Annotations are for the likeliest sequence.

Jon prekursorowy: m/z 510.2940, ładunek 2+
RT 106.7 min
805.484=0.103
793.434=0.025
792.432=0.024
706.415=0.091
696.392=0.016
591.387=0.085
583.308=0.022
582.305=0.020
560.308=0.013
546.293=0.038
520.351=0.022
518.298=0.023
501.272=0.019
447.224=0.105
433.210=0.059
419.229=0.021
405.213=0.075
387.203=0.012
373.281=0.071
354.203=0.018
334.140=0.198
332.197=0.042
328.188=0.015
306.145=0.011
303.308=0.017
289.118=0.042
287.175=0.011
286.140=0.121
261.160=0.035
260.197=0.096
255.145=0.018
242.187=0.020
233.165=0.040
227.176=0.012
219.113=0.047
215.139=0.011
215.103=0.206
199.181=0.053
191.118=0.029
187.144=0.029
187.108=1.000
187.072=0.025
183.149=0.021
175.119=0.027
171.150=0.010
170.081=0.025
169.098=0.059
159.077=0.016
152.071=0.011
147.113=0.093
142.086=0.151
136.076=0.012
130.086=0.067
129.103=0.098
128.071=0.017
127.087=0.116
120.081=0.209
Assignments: 120.081 = imm(F), 129.103 = y1-H2O, 130.086 = y1-NH3, 147.113 = y1, 159.077 = internal-DA-CO, 187.072 = internal-DA, 187.108 = a2, 191.118 = internal-AF-CO, 199.181 = internal-LL-CO, 215.103 = b2, 219.113 = internal-AF, 227.176 = internal-LL, 233.165 = internal-FL-CO, 242.187 = y2-H2O, 260.197 = y2, 261.160 = internal-FL, 286.140 = internal-VDA, 332.197 = internal-AFL, 334.140 = internal-DAF, 373.281 = y3, 433.210 = internal-VDAF, 447.224 = internal-DAFL, 520.351 = y4, 591.387 = y5, 706.415 = y6, 805.484 = y7
Likeliest peptide: DVVDAFLLK 99%
PTMs: none
Theoretical neutral mass: 1018.5699 Da
Precursor error: +3.5 ppm
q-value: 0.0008
Protein: Cytochrome P450 2S1 (Cyp2s1, Q9DBX6)
Residues: 268-276
Stretches of unproven order: D1-V2

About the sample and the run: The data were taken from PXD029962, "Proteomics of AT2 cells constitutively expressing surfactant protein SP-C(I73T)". The origin of the sample is Mus musculus. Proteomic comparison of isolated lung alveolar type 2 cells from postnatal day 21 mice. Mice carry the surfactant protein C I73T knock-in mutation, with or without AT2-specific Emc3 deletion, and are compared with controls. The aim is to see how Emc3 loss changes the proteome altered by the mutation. Sample conditions: strain: C57BL/6J; material: isolated lung alveolar type 2 cells; genotype: Sftpc I73T knock-in with Emc3 deletion in AT2 cells (I73T/CreERT;Emc3 flox/flox). Proteolysis: trypsin. Acquisition details: instrument Q Exactive HF, fragmentation HCD.